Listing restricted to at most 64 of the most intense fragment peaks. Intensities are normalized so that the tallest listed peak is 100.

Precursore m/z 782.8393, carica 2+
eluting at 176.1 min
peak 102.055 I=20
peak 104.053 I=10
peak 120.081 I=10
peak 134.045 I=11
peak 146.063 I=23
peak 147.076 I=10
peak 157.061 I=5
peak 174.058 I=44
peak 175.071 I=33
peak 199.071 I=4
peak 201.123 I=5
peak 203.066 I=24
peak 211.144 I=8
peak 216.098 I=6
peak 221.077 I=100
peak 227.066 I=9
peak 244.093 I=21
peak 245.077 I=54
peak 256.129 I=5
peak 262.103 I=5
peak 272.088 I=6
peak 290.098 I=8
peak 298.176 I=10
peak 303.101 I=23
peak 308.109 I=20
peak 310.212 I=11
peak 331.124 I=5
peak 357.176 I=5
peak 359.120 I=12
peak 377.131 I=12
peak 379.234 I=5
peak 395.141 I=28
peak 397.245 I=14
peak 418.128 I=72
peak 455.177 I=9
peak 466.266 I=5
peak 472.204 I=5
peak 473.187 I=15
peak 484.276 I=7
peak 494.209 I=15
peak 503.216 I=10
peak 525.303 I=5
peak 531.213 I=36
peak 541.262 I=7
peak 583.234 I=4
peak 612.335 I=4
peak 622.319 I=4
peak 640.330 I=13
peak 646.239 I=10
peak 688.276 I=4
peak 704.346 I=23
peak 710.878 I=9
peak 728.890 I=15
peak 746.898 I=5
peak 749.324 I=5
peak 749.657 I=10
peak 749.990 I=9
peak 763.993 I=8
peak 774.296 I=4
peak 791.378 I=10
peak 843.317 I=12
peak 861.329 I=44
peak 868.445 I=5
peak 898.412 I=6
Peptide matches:
1. (ac)-MEDLDQSPLVSSSD: 99%
Elemental formula: C63H101N15O29S
Precursor error: +1.9 ppm
Bonds covered: 12 of 13
Source protein: Reticulon-4 (RTN4, Q9NQC3)
Protein positions: 1-14
Annotated peaks:
peak 102.055 I=20 (immonium E)
peak 104.053 I=10 (immonium M)
peak 120.081 I=10 (unknown)
peak 134.045 I=11 (y1)
peak 146.063 I=23 (a1)
peak 147.076 I=10 (int SS-CO)
peak 157.061 I=5 (int SS-H2O)
peak 174.058 I=44 (b1)
peak 175.071 I=33 (int SS)
peak 199.071 I=4 (unknown)
peak 201.123 I=5 (unknown)
peak 203.066 I=24 (y2-H2O)
peak 211.144 I=8 (int PL)
peak 216.098 I=6 (int QS)
peak 221.077 I=100 (y2)
peak 227.066 I=9 (int ED-H2O)
peak 244.093 I=21 (int DQ)
peak 245.077 I=54 (int ED)
peak 256.129 I=5 (unknown)
peak 262.103 I=5 (int SSS)
peak 272.088 I=6 (unknown)
peak 290.098 I=8 (y3-H2O)
peak 298.176 I=10 (int SPL)
peak 303.101 I=23 (b2)
peak 308.109 I=20 (y3)
peak 310.212 I=11 (int PLV)
peak 331.124 I=5 (int DQS)
peak 357.176 I=5 (int LDQ)
peak 359.120 I=12 (unknown)
peak 377.131 I=12 (y4-H2O)
peak 379.234 I=5 (unknown)
peak 395.141 I=28 (y4)
peak 397.245 I=14 (int SPLV)
peak 418.128 I=72 (b3)
peak 455.177 I=9 (unknown)
peak 466.266 I=5 (unknown)
peak 472.204 I=5 (int DLDQ)
peak 473.187 I=15 (int EDLD)
peak 484.276 I=7 (int PLVSS)
peak 494.209 I=15 (y5)
peak 503.216 I=10 (a4)
peak 525.303 I=5 (unknown)
peak 531.213 I=36 (b4)
peak 541.262 I=7 (unknown)
peak 583.234 I=4 (unknown)
peak 612.335 I=4 (unknown)
peak 622.319 I=4 (unknown)
peak 640.330 I=13 (unknown)
peak 646.239 I=10 (b5)
peak 688.276 I=4 (unknown)
peak 704.346 I=23 (y7)
peak 710.878 I=9 (unknown)
peak 728.890 I=15 (unknown)
peak 746.898 I=5 (unknown)
peak 749.324 I=5 (unknown)
peak 749.657 I=10 (unknown)
peak 749.990 I=9 (unknown)
peak 763.993 I=8 (unknown)
peak 774.296 I=4 (b6)
peak 791.378 I=10 (y8)
peak 843.317 I=12 (b7-H2O)
peak 861.329 I=44 (b7)
peak 868.445 I=5 (unknown)
peak 898.412 I=6 (unknown)

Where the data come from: Sample organism: Homo sapiens. Sample details: material: cells; strain: 143B.TK- and its rho0 derivative (mixed); method: SILAC labelling, Q Exactive; silac mix: rho0 cells versus parental 143B.TK- cells; extract: TiO2 phosphopeptide enrichment. The data were collected using HCD fragmentation.